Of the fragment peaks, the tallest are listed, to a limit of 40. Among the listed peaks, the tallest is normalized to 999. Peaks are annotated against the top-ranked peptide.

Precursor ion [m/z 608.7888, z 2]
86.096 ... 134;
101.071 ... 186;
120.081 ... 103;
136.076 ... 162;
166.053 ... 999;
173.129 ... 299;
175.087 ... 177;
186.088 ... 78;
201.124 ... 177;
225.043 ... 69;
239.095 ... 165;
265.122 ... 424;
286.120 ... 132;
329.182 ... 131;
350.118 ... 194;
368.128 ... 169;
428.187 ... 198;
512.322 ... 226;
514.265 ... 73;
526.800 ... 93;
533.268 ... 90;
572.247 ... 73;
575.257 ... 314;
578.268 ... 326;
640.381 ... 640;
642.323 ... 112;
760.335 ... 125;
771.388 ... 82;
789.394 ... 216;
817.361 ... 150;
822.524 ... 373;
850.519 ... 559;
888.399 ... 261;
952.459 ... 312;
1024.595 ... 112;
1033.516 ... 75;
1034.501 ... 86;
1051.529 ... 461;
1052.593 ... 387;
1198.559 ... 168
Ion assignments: 166.053: y1; 265.122: y2; 428.187: y3; 575.257: y4; 760.335: y6; 817.361: y7; 888.399: y8; 201.124: b2; 329.182: b3; 514.265: b6; 642.323: b7; 789.394: b8; 952.459: b9; 1051.529: b10; 771.388: b8-H2O; 1033.516: b10-H2O; 1034.501: b10-NH3; 173.129: a2; 186.088: int. GQ; 86.096: imm. L/I; 101.071: imm. Q; 120.081: imm. F; 136.076: imm. Y
Call: SLQAGGQFYVM[Oxidation] (99%)
Modified residues: oxidation on M11 | Molecular formula: C54H81N13O17S | Calculated monoisotopic mass: 1215.5594 Da | Precursor error: +3.0 ppm | Species: Homo sapiens | Measured neutral mass: 1215.563 Da | Order taken from the database: S1-L2

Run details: Taxonomy: Homo sapiens. Experimental condition: run type: fraction series; strain: SK-N-MC expressing HLA-A*02:01; material: cells; health: Ewing sarcoma; treatment: untreated; extract: HLA class I peptides (bb7.2 immunoprecipitation); fraction: 4. Enzyme field: none; sample not digested. Spectra from Orbitrap Fusion.